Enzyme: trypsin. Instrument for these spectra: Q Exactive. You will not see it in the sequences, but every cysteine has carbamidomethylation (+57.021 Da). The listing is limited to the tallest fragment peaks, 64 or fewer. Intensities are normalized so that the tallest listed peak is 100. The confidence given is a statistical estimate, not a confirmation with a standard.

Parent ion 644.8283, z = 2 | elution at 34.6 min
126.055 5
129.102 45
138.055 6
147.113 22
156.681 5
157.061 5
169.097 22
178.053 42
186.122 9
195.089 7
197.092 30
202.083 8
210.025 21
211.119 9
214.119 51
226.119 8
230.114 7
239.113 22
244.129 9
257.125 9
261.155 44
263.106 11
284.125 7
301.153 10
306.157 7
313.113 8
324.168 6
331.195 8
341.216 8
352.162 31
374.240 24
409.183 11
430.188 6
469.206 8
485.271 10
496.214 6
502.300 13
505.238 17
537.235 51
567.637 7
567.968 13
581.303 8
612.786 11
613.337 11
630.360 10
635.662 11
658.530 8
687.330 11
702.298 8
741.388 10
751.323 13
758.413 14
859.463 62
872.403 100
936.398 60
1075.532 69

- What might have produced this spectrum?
  - VNSETQQQLNK (near certain)

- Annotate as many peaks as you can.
    129.102 y1-H2O
  147.113 y1
  186.122 a2
  197.092 b2-NH3
  214.119 b2
  244.129 y2-NH3
  261.155 y2
  284.125 b3-NH3
  301.153 b3
  374.240 y3
  430.188 b4
  485.271 y4-NH3
  502.300 y4
  613.337 y5-NH3
  630.360 y5
  741.388 y6-NH3
  758.413 y6
  859.463 y7
  1075.532 y9

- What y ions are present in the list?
  y1, y2, y3, y4, y5, y6, y7 and y9.

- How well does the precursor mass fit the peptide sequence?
  Theoretical m/z = 644.8282, thus error = +0.1 ppm.